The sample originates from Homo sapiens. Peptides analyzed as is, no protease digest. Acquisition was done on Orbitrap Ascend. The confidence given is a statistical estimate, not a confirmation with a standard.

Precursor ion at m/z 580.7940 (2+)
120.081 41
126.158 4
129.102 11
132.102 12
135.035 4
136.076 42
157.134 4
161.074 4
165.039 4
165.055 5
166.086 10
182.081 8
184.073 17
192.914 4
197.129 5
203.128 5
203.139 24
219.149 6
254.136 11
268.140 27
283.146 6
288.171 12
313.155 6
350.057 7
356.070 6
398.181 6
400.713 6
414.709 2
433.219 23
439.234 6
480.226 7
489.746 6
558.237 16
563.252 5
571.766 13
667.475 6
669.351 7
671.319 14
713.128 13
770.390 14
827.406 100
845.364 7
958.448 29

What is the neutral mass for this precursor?
It comes to 1159.573 Da, via (m/z − 1.00728) × 2.

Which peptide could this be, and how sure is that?
THM(+15.99)TAIVGMAL (confidence 0.99)

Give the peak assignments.
132.102 is y1, 203.139 is y2, 558.237 is b5, 671.319 is b6, 770.390 is b7, 827.406 is b8, 958.448 is b9